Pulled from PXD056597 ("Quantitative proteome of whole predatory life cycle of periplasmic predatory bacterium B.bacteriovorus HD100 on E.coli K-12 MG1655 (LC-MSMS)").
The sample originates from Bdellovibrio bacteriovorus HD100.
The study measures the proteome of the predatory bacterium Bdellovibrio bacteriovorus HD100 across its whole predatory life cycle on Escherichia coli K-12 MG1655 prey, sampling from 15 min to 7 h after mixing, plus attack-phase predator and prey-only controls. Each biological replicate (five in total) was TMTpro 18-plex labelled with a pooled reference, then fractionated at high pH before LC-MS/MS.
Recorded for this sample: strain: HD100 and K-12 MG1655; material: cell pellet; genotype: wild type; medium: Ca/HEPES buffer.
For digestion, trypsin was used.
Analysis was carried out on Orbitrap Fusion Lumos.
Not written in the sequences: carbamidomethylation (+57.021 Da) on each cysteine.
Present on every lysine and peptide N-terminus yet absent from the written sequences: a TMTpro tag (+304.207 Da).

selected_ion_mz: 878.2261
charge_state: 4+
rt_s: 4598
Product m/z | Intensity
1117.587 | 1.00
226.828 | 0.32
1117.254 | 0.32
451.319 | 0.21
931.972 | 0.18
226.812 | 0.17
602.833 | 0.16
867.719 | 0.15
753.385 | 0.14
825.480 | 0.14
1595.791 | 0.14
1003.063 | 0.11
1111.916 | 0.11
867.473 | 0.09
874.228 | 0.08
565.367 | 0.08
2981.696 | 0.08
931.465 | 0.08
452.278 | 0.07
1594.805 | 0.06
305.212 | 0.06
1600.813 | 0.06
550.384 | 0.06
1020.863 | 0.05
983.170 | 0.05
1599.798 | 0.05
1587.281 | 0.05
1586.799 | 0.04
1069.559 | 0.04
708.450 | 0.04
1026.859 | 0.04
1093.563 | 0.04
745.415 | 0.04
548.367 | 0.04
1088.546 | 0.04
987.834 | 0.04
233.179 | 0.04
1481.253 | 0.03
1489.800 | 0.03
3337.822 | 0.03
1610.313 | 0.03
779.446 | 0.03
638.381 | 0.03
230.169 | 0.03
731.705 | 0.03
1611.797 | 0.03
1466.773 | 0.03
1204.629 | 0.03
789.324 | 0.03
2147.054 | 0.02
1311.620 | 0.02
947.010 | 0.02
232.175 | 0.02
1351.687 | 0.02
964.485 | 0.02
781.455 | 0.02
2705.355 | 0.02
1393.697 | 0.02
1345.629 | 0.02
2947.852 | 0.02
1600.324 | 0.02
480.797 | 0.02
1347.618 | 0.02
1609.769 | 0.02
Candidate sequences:
  FLPAAREDWDLQDSSRPTPLTTSAVK, probability 90%
Chemical formula: C144[13C]14H251N37[15N]4O48
Monoisotopic mass: 3508.8811 Da
Precursor mass error: -1.7 ppm
Matched intensity: 21%
Bonds covered: 10 of 25
Protein match: Putative cytochrome c biogenesis protein (Bd1604, Q6MMM2)
Protein's organism: Bdellovibrio bacteriovorus
Precursor neutral mass: 3508.875 Da
Peak annotations: y(1) (451.32); y(2) (550.38); y(4) (708.45); y(12)++ (781.46); y(16)++ (1003.06); b(1) (452.28); b(2) (565.37); b(6)++ (480.80); b(8)++ (602.83); b(10)++ (753.39); b(13)++ (931.47); b(11)-H2O (1600.81); cleaved tag (305.21)